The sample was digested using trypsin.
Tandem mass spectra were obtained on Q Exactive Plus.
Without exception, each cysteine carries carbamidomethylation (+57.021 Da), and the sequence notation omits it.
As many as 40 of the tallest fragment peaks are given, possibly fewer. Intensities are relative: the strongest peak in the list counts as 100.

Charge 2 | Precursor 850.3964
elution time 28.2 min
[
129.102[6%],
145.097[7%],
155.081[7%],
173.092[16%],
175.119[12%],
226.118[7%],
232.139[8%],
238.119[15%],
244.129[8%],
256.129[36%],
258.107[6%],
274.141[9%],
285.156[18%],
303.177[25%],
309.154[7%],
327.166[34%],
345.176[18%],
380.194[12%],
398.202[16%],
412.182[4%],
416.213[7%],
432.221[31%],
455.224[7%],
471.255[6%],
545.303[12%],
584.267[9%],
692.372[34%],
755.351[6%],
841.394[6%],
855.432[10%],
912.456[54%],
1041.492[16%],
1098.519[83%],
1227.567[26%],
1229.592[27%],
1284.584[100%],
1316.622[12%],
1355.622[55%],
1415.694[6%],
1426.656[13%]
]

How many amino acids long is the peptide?
16 amino acid residues.

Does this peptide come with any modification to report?
No.

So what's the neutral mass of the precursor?
1698.778 Da. Working: subtract the proton mass 1.00728 from the m/z, then multiply by 2.

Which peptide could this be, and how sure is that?
ATTAAGEGEGYFIEQR 99%

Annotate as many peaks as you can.
1284.584	y11
1098.519	y9
1355.622	y12
912.456	y7
256.129	b3-H2O
327.166	b4-H2O
692.372	y5
432.221	y3
1227.567	y10
303.177	y2
345.176	b4
398.202	b5-H2O
1041.492	y8
173.092	b2
1426.656	y13
545.303	y4
175.119	y1
855.432	y6
584.267	b7-H2O
274.141	b3
244.129	int TAA
226.118	int TAA-H2O
416.213	b5
155.081	b2-H2O
455.224	b6-H2O
145.097	a2
755.351	y14-H2O++
841.394	prec-H2O++
258.107	int EQ